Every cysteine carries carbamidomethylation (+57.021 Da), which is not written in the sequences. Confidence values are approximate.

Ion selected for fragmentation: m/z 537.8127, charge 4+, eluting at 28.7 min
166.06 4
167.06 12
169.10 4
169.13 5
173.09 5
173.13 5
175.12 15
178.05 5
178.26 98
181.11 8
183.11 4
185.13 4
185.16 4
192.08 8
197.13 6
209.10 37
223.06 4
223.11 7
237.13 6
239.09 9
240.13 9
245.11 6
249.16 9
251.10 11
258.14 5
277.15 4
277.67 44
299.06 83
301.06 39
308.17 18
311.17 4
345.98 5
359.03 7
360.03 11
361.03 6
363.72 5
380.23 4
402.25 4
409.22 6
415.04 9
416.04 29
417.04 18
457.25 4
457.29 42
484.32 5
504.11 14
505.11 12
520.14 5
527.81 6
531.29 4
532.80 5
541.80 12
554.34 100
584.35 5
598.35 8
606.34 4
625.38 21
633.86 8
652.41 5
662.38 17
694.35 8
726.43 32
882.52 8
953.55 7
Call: AHVTKPVVSYIAGVTAPPGKR (99%)
Modifications: none
Theoretical neutral mass: 2147.2215 Da
Precursor mass error: +0.1 ppm
Explained intensity: 51%
Bonds covered: 12 of 20
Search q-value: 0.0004
Stretches of unproven order: A1-H2, K5-Y10, P18-K20
Ion assignments:
166.06 4 ?
167.06 12 ?
169.10 4 int. AP
169.13 5 int. PV-CO
173.09 5 int. TA
173.13 5 ?
175.12 15 y1
178.05 5 ?
178.26 98 ?
181.11 8 a2
183.11 4 ?
185.13 4 int. IA
185.16 4 ?
192.08 8 ?
197.13 6 int. PV
209.10 37 b2
223.06 4 ?
223.11 7 int. SY-CO
237.13 6 int. HV
239.09 9 ?
240.13 9 int. GVT-H2O
245.11 6 ?
249.16 9 int. YI-CO
251.10 11 int. SY
258.14 5 int. GVT
277.15 4 int. YI
277.67 44 y5++
299.06 83 ?
301.06 39 ?
308.17 18 b3
311.17 4 ?
345.98 5 ?
359.03 7 ?
360.03 11 ?
361.03 6 ?
363.72 5 y7++
380.23 4 int. PPGK
402.25 4 ?
409.22 6 b4
415.04 9 ?
416.04 29 ?
417.04 18 ?
457.25 4 ?
457.29 42 y4
484.32 5 ?
504.11 14 ?
505.11 12 ?
520.14 5 ?
527.81 6 ?
531.29 4 ?
532.80 5 b10-H2O++
541.80 12 b10++
554.34 100 y5
584.35 5 ?
598.35 8 b11++
606.34 4 ?
625.38 21 y6
633.86 8 b12++
652.41 5 ?
662.38 17 b13++
694.35 8 ?
726.43 32 y7
882.52 8 y9
953.55 7 y10

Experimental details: The protease used was trypsin. Which instrument and fragmentation? Orbitrap Fusion Lumos and HCD.